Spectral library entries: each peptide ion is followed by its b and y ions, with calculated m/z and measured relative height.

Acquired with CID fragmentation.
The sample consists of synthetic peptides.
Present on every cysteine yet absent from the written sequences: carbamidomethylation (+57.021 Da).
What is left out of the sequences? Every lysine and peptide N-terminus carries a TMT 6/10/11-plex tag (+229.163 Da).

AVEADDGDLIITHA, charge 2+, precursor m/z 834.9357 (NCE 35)
301.207; 7 = b1
328.162; 16 = y3
400.276; 6 = b2
441.246; 13 = y4
529.318; 12 = b3
535.262; 2 = y10^2+
554.330; 4 = y5
570.780; 2 = y11^2+
600.355; 9 = b4
635.302; 3 = y12^2+
667.414; 16 = y6
684.836; 5 = y13^2+
715.382; 31 = b5
782.441; 6 = y7
790.412; 100 = b13^2+
839.462; 2 = y8
887.431; 4 = b7
954.489; 16 = y9
1002.458; 58 = b8
1069.516; 3 = y10
1115.542; 42 = b9
1140.553; 4 = y11
1228.626; 49 = b10
1269.596; 4 = y12
1341.710; 44 = b11
1368.664; 6 = y13
1442.758; 21 = b12

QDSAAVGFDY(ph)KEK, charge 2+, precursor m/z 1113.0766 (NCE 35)
358.229; 10 = b1
376.276; 20 = y1
473.256; 95 = b2
505.318; 4 = y2
560.288; 20 = b3
631.325; 39 = b4
684.354; 8 = y6^2+
702.362; 81 = b5
712.865; 6 = y7^2+
762.399; 5 = y8^2+
797.918; 11 = y9^2+
801.430; 100 = b6
833.436; 2 = y10^2+
858.452; 27 = b7
860.921; 5 = b11^2+
862.576; 12 = y3
876.952; 47 = y11^2+
925.442; 6 = b12^2+
934.466; 18 = y12^2+
1005.520; 20 = b8
1105.606; 8 = y4
1120.547; 46 = b9
1220.633; 14 = y5
1363.577; 2 = b10
1367.701; 11 = y6
1424.723; 100 = y7
1523.791; 27 = y8
1594.828; 24 = y9
1665.865; 11 = y10
1720.835; 4 = b11
1752.897; 80 = y11
1849.877; 13 = b12
1867.924; 7 = y12

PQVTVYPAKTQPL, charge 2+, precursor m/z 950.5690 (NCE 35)
455.282; 10 = b2
554.350; 11 = b3
655.398; 11 = b4
721.942; 18 = b9^2+
723.432; 4 = y11^2+
754.466; 19 = b5
772.466; 20 = b10^2+
815.519; 6 = y5
836.495; 100 = b11^2+
885.022; 3 = b12^2+
886.556; 17 = y6
917.529; 26 = b6
983.609; 22 = y7
1085.619; 2 = b8
1146.672; 19 = y8
1245.740; 4 = y9
1346.788; 10 = y10
1442.877; 2 = b9
1445.857; 2 = y11
1543.925; 2 = b10
1671.983; 3 = b11

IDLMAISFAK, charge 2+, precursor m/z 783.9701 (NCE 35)
343.254; 14 = b1
376.276; 29 = y1
447.313; 28 = y2
458.281; 100 = b2
571.365; 39 = b3
594.381; 33 = y3
681.413; 99 = y4
702.406; 62 = b4
773.443; 55 = b5
794.497; 37 = y5
865.534; 58 = y6
886.527; 63 = b6
973.559; 26 = b7
996.575; 47 = y7
1109.659; 75 = y8
1120.627; 7 = b8
1191.665; 19 = b9
1224.686; 40 = y9

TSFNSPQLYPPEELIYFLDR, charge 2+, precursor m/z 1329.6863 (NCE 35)
418.250; 1 = b2
550.298; 2 = y4
565.318; 3 = b3
679.361; 13 = b4
713.362; 6 = y5
766.393; 17 = b5
826.446; 2 = y6
863.446; 1 = b6
939.530; 7 = y7
990.509; 2 = y16^2+
991.505; 16 = b7
1068.572; 7 = y8
1104.589; 30 = b8
1197.615; 2 = y9
1267.652; 71 = b9
1294.668; 8 = y10
1364.705; 1 = b10
1391.721; 100 = y11
1554.784; 19 = y12
1590.800; 1 = b12
1667.868; 6 = y13
1719.843; 2 = b13
1832.927; 1 = b14
1892.979; 16 = y15
1946.011; 2 = b15
1980.011; 4 = y16

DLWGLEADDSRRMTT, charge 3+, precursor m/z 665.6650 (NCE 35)
221.113; 8 = y2
345.197; 54 = b1
352.154; 5 = y3
376.198; 100 = y6^2+
433.711; 87 = y7^2+
458.281; 18 = b2
491.225; 8 = y8^2+
508.255; 13 = y4
526.743; 90 = y9^2+
591.264; 87 = y10^2+
644.361; 54 = b3
647.806; 21 = y11^2+
676.317; 8 = y12^2+
701.382; 67 = b4
744.370; 10 = b11^2+
751.388; 8 = y6
769.357; 23 = y13^2+
814.466; 49 = b5
825.899; 62 = y14^2+
866.415; 5 = y7
887.941; 49 = b13^2+
938.465; 8 = b14^2+
943.509; 41 = b6
1014.546; 8 = b7
1129.573; 49 = b8
1244.600; 46 = b9

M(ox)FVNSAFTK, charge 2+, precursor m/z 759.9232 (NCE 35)
376.276; 59 = y1
377.206; 47 = b1
477.323; 55 = y2
524.274; 30 = b2
623.342; 55 = b3
624.392; 62 = y3
695.429; 49 = y4
737.385; 49 = b4
782.461; 58 = y5
824.417; 15 = b5
895.455; 31 = b6
896.504; 100 = y6
995.572; 33 = y7
1042.523; 23 = b7
1142.641; 67 = y8
1143.571; 61 = b8

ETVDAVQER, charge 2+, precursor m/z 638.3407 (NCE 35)
359.213; 10 = b1
432.220; 3 = y3
460.260; 5 = b2
531.289; 3 = y4
559.329; 9 = b3
602.326; 100 = y5
674.356; 95 = b4
717.353; 6 = y6
745.393; 21 = b5
816.421; 7 = y7
844.461; 24 = b6
917.469; 18 = y8
972.520; 10 = b7
1101.562; 15 = b8

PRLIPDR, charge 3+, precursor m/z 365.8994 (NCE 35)
175.119; 40 = y1
194.103; 3 = y3^2+
242.166; 19 = b2^2+
290.146; 3 = y2
298.708; 6 = b3^2+
355.250; 14 = b4^2+
387.199; 27 = y3
403.776; 5 = b5^2+
461.290; 100 = b6^2+
483.324; 2 = b2
500.283; 5 = y4
613.367; 5 = y5
709.492; 3 = b4